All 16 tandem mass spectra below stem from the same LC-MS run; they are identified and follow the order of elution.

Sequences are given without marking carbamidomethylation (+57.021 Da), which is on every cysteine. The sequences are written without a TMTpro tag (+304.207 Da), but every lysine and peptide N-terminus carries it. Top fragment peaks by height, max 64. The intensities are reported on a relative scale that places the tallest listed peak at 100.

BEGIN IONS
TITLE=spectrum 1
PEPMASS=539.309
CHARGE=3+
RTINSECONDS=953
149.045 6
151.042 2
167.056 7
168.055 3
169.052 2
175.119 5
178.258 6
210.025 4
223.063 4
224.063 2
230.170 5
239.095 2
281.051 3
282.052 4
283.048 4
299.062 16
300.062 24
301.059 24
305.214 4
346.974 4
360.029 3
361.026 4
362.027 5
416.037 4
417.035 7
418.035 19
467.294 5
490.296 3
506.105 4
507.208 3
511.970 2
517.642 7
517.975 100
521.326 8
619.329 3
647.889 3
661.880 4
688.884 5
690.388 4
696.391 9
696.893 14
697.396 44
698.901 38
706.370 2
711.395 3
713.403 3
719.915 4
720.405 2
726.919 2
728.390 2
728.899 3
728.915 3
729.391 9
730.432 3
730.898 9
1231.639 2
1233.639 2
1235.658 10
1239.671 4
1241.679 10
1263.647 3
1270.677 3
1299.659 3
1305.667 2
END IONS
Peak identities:
  175.119 y1+
  490.296 b2+
  706.370 b4+
  647.889 b7++
  517.975 prec-CH4SO+++
  305.214 intact tag
Candidates: {"NAESVKGM[Oxidation]R": "90%"}

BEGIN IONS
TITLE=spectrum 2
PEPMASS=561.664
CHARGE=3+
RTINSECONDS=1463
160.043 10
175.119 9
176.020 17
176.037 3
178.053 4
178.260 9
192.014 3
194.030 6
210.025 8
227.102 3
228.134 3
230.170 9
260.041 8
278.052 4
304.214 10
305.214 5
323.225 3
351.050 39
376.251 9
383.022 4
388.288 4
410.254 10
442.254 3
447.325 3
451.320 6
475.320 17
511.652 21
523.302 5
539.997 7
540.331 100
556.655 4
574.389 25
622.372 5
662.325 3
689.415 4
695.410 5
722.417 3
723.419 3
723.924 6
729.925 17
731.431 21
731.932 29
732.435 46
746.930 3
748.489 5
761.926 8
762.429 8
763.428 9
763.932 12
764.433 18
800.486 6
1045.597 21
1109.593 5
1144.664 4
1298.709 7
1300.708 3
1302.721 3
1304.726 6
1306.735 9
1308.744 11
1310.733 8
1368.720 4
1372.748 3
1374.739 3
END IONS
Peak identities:
  175.119 y1+
  304.214 y2++
  442.254 y4++
  1109.593 y6+
  376.251 b1+
  475.320 b2+
  574.389 b3+
  800.486 b5+
  410.254 y4-CH4SO++
  1045.597 y6-CH4SO+
  1144.664 y7-CH4SO+
  447.325 a2+
  540.331 prec-CH4SO+++
  305.214 intact tag
Candidates: {"AVVPEM[Oxidation]EKR": "90%"}

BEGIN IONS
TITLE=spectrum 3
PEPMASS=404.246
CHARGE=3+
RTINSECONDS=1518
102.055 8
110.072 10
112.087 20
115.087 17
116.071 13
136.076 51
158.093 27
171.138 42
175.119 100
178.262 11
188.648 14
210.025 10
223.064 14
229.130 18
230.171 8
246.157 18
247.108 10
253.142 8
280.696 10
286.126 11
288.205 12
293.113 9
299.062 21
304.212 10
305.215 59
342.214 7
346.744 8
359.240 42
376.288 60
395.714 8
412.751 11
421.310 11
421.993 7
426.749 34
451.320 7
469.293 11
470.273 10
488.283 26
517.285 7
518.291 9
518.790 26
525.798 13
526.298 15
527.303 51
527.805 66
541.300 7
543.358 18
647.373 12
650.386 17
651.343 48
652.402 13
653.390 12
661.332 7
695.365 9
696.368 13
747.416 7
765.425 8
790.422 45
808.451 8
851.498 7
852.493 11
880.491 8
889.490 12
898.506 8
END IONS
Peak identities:
  175.119 y1+
  246.157 y2+
  359.240 y3+
  488.283 y4+
  651.343 y5+
  280.696 b2++
  852.493 b4+
  426.749 b4++
  158.093 y1-NH3+
  229.130 y2-NH3+
  342.214 y3-NH3+
  470.273 y4-H2O+
  790.422 y6-NH3+
  395.714 y6-NH3++
  543.358 b2-NH3+
  376.288 a1+
  293.113 int(YE)
  102.055 E immonium
  112.087 R-NH3 immonium
  136.076 Y immonium
  305.215 intact tag
Candidates: {"VRYELAR": "99%"}

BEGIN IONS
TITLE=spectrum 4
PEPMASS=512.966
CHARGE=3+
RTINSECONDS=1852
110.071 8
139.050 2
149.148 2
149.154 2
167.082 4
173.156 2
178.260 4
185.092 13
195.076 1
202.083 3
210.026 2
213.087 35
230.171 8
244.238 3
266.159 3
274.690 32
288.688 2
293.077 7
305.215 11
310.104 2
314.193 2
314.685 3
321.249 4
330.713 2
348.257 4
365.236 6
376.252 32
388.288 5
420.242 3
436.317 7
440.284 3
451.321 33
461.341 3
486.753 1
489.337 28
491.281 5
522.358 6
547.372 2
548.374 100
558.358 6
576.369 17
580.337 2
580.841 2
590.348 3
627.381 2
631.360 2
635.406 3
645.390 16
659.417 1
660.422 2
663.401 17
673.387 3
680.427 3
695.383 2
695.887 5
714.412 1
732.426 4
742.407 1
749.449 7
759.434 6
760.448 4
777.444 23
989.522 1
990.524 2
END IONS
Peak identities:
  451.321 y1+
  548.374 y2+
  274.690 y2++
  760.448 y4+
  376.252 b1+
  489.337 b2+
  576.369 b3+
  663.401 b4+
  777.444 b5+
  989.522 b7+
  558.358 b3-H2O+
  645.390 b4-H2O+
  759.434 b5-H2O+
  348.257 a1+
  461.341 a2+
  635.406 a4+
  749.449 a5+
  185.092 int(PD-CO)
  202.083 int(SN)
  213.087 int(PD)
  305.215 intact tag
  990.524 b7+ isotope
Candidates: {"ALSSNPDPK": "99%"}

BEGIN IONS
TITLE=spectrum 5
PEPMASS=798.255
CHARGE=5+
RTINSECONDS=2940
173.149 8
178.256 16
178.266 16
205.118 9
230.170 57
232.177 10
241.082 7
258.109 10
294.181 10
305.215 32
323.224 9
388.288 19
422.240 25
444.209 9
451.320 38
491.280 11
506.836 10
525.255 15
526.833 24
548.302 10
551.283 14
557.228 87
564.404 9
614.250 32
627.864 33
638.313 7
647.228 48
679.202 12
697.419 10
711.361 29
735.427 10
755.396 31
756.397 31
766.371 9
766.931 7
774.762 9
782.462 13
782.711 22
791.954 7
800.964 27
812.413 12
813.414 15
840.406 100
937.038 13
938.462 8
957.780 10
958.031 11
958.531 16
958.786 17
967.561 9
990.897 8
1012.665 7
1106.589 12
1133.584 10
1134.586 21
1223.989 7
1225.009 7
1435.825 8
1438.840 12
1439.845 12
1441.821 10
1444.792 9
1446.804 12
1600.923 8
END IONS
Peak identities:
  451.320 y1+
  1012.665 y3+
  506.836 y3++
  1600.923 y8+
  800.964 y8++
  697.419 y10+++
  526.833 b4++
  627.864 b6++
  791.954 b9++
  305.215 intact tag
Candidates: {"TKVDSDITNEADGKPQTFDKEK": "90%"}
Likely also present: ADGYEPPVQESV [z=2] - y2+ 205.118, b2+ 491.280, b3+ 548.302, b4+ 711.361, y7+ 755.396, b5+ 840.406, b8+ 1133.584

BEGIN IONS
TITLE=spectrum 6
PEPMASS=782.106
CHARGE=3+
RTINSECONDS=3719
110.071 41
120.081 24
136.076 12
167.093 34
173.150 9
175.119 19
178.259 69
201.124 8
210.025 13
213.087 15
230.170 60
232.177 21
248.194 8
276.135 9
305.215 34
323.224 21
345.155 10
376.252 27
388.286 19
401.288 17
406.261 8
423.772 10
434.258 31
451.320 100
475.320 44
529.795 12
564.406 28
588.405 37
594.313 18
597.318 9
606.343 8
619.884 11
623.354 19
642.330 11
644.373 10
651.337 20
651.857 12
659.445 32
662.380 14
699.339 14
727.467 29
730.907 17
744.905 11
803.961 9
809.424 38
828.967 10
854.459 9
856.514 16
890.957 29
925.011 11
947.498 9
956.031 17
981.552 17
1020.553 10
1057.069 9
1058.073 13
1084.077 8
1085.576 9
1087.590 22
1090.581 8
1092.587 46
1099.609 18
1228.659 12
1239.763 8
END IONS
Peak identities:
  451.320 y1+
  564.406 y2+
  727.467 y3+
  856.514 y4+
  1099.609 y6+
  1228.659 y7+
  956.031 y10++
  434.258 b1+
  597.318 b2+
  623.354 b5++
  651.857 b6++
  744.905 b7++
  809.424 b8++
  890.957 b9++
  947.498 b10++
  406.261 a1+
  136.076 Y immonium
  305.215 intact tag
Candidates: {"EYSKEGWEYLK": "99%"}

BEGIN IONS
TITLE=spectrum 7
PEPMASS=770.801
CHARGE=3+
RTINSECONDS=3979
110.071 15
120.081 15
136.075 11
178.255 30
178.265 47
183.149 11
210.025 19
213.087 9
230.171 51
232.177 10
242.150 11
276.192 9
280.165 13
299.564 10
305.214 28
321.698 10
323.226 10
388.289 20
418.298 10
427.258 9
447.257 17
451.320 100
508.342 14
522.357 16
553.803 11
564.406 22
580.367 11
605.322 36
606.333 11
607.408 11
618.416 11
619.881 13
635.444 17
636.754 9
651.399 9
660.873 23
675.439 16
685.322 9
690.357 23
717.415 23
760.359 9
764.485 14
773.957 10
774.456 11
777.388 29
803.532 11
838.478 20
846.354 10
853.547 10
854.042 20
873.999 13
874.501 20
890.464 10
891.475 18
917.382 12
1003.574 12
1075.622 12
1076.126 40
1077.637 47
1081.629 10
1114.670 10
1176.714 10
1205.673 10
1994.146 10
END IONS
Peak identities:
  451.320 y1+
  564.406 y2+
  635.444 y3+
  764.485 y4+
  1176.714 y8+
  853.547 y10++
  605.322 b4+
  660.873 b8++
  717.415 b9++
  773.957 b10++
  838.478 b11++
  873.999 b12++
  618.416 y3-NH3+
  427.258 int(LLEA)
  305.214 intact tag
  774.456 b10++ isotope
  854.042 y10++ isotope
  874.501 b12++ isotope
Candidates: {"GGGEPKGELLEAIK": "99%"}

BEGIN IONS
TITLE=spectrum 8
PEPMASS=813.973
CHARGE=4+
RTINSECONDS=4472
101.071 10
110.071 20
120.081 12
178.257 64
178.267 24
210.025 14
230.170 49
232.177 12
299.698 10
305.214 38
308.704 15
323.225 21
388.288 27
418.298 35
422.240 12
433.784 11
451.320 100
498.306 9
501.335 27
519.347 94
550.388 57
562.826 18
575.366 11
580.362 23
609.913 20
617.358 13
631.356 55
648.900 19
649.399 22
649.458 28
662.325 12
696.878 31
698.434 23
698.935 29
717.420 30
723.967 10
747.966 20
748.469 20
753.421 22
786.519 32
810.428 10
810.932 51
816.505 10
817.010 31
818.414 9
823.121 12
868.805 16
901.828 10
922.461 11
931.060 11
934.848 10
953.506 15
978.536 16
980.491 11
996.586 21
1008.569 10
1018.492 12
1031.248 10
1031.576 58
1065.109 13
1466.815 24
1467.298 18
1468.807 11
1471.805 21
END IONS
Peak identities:
  451.320 y1+
  550.388 y2+
  649.458 y3+
  786.519 y4+
  609.913 y5++
  723.967 y7++
  817.010 y8++
  931.060 y10++
  996.586 y11++
  1065.109 y12++
  433.784 b2++
  498.306 b3++
  562.826 b4++
  631.356 b5++
  696.878 b6++
  753.421 b7++
  810.932 b8++
  953.506 b10++
  823.121 b12+++
  868.805 b13+++
  901.828 b14+++
  934.848 b15+++
  110.071 H immonium
  305.214 intact tag
Candidates: {"KEEEHMIDWVEKHVVK": "99%"}

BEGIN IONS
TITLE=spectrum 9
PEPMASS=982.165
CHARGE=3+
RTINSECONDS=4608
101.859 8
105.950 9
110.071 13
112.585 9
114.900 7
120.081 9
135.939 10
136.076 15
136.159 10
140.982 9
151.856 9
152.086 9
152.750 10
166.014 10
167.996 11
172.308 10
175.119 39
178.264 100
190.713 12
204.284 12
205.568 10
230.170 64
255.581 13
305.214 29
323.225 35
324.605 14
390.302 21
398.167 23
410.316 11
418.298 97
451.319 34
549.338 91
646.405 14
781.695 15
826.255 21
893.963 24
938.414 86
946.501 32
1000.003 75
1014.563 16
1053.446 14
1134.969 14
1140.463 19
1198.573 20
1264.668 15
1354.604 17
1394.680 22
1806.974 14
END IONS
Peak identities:
  175.119 y1+
  938.414 y7+
  1053.446 y8+
  1140.463 y9+
  1354.604 y11+
  893.963 y12++
  1000.003 y14++
  1198.573 y18++
  418.298 b1+
  549.338 b2+
  946.501 b6+
  390.302 a1+
  398.167 int(PGQD)
  120.081 F immonium
  305.214 intact tag
Candidates: {"LMPGQDPDKTISDMFQNQDR": "90%"}

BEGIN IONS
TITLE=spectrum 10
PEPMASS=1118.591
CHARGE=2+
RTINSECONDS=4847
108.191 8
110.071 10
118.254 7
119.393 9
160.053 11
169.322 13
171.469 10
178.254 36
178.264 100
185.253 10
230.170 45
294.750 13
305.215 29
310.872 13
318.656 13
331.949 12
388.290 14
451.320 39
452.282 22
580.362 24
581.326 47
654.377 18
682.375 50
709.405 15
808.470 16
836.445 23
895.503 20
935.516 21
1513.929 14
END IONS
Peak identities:
  451.320 y1+
  580.362 y2+
  709.405 y3+
  808.470 y4+
  895.503 y5+
  452.282 b1+
  581.326 b2+
  682.375 b3+
  836.445 b5+
  935.516 b6+
  654.377 a3+
  305.215 intact tag
Candidates: {"FETPGVMQFSVEEK": "99%"}

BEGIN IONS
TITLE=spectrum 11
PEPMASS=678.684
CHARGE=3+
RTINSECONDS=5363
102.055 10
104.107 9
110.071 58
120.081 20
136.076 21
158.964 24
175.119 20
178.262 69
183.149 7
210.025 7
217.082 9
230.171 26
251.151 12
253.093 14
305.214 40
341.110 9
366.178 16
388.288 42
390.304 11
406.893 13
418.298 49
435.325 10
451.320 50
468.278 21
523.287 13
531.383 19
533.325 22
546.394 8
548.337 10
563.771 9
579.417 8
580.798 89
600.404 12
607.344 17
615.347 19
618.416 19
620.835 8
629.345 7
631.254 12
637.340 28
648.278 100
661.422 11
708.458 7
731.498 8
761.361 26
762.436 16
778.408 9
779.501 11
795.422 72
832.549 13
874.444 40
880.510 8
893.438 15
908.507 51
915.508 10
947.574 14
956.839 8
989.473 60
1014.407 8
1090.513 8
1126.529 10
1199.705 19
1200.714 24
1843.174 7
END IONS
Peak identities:
  175.119 y1+
  648.278 y5+
  761.361 y6+
  874.444 y7+
  989.473 y8+
  1126.529 y9+
  563.771 y9++
  418.298 b1+
  533.325 b2+
  795.422 b4+
  908.507 b5+
  523.287 b6++
  580.798 b7++
  637.340 b8++
  631.254 y5-NH3+
  390.304 a1+
  880.510 a5+
  251.151 int(LH)
  253.093 int(HD)
  366.178 int(DLH)
  102.055 E immonium
  110.071 H immonium
  120.081 F immonium
  305.214 intact tag
Candidates: {"IDFDLHDLIPSCER": "99%"}

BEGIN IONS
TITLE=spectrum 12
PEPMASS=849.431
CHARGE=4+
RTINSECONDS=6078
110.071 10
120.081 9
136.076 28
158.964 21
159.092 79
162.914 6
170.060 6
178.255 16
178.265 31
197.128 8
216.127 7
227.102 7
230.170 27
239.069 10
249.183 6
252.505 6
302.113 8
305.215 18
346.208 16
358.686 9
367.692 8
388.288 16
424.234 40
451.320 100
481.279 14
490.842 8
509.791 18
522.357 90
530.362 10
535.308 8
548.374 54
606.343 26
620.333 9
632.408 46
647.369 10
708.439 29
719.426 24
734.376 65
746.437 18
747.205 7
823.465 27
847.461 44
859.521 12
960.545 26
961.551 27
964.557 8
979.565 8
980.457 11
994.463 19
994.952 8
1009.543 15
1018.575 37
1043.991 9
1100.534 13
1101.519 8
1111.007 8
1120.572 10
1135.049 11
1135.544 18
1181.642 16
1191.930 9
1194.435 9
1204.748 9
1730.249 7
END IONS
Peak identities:
  451.320 y1+
  522.357 y2+
  708.439 y3+
  823.465 y4+
  1009.543 y5+
  620.333 b4+
  734.376 b5+
  847.461 b6+
  960.545 b7+
  1120.572 b8+
  994.463 b16++
  1043.991 b17++
  1100.534 b18++
  346.208 y3-NH3++
  1135.049 b19-H2O++
  1135.544 b19-NH3++
  302.113 int(WD)
  110.071 H immonium
  159.092 W immonium
  305.215 intact tag
  961.551 b7+ isotope
Candidates: {"SNGGNLLCAVDESNDHVLSVWDWAK": "99%"}

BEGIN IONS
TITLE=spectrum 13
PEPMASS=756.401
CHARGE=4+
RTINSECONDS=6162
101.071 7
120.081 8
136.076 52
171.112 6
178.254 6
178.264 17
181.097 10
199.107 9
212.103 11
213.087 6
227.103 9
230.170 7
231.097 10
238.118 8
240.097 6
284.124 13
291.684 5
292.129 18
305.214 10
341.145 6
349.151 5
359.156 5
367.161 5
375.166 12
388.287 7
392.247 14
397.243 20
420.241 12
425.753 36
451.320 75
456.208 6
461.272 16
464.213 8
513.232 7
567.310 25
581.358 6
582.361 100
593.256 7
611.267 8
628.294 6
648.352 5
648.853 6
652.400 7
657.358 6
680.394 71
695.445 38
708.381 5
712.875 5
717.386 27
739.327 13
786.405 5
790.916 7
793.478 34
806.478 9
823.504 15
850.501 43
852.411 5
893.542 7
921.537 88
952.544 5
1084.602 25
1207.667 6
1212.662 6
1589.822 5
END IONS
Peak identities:
  451.320 y1+
  582.361 y2+
  291.684 y2++
  695.445 y3+
  823.504 y4+
  952.544 y5+
  1207.667 y8+
  717.386 y10++
  790.916 y11++
  420.241 b1+
  567.310 b2+
  680.394 b3+
  793.478 b4+
  850.501 b5+
  921.537 b6+
  1084.602 b7+
  1212.662 b8+
  1589.822 b11+
  806.478 y4-NH3+
  708.381 y10-H2O++
  392.247 a1+
  652.400 a3+
  893.542 a6+
  171.112 int(LG)
  181.097 int(PT-H2O)
  199.107 int(PT)
  213.087 int(TE-H2O)
  227.103 int(PE)
  231.097 int(TE)
  284.124 int(PEG)
  292.129 int(YQ)
  341.145 int(QTE-H2O)
  359.156 int(QTE)
  456.208 int(PTEQ)
  464.213 int(AYQT)
  611.267 int(PEGPTE)
  101.071 Q immonium
  120.081 F immonium
  136.076 Y immonium
  305.214 intact tag
Candidates: {"DFLLGAYQTEFPEGPTEQLMK": "99%"}

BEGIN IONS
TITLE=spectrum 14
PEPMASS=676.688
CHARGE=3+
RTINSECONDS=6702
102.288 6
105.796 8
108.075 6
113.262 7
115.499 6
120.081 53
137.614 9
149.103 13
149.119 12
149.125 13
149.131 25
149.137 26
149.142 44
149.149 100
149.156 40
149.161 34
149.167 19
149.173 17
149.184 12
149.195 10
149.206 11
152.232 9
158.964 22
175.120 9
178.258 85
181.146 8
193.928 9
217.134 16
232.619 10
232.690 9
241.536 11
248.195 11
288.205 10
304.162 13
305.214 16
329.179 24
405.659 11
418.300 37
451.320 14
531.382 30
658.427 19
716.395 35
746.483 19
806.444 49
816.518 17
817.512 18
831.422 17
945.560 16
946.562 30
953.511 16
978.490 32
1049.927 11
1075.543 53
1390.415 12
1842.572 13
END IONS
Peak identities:
  175.120 y1+
  304.162 y2+
  716.395 y6+
  831.422 y7+
  978.490 y8+
  1075.543 y9+
  418.300 b1+
  531.382 b2+
  806.444 b4+
  953.511 b5+
  120.081 F immonium
  305.214 intact tag
Candidates: {"LICDFPFDGLLEER": "99%"}

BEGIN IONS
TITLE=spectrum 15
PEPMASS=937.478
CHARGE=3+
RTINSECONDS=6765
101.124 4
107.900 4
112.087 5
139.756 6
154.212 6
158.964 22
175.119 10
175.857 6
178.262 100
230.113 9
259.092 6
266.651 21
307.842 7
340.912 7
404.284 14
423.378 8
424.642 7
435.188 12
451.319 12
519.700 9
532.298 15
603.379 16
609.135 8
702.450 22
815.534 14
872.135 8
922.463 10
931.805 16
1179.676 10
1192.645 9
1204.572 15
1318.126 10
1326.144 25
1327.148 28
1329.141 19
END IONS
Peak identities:
  175.119 y1+
  532.298 y4+
  266.651 y4++
  404.284 b1+
  603.379 b3+
  702.450 b4+
  815.534 b5+
  931.805 prec-NH3+++
  112.087 R-NH3 immonium
Candidates: {"VQAVITQMEEVCQTIEDNSRR": "90%"}

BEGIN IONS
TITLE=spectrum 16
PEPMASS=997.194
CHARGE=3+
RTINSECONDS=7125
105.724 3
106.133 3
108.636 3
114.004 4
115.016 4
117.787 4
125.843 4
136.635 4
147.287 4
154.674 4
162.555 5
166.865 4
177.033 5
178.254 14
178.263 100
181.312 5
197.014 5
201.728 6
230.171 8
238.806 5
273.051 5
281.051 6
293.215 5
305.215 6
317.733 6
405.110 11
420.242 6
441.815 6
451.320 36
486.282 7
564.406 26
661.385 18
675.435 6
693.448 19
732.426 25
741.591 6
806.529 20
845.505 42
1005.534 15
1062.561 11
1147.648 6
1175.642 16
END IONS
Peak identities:
  451.320 y1+
  564.406 y2+
  693.448 y3+
  806.529 y4+
  420.242 b1+
  661.385 b3+
  732.426 b4+
  845.505 b5+
  1005.534 b6+
  1062.561 b7+
  1175.642 b8+
  675.435 y3-H2O+
  1147.648 a8+
  405.110 int(CDE)
  305.215 intact tag
Candidates: {"DLQAICGLSCDELSSMVLELK": "99%"}

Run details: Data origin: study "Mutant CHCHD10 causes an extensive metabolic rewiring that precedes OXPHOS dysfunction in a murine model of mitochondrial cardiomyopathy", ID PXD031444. The sample material stems from Mus musculus. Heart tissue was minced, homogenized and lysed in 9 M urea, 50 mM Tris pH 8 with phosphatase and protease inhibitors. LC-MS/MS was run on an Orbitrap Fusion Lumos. Sample details: material: heart. Proteins were proteolysed with trypsin. The peptide ions were fragmented by HCD; the mass spectrometer was Orbitrap Fusion Lumos.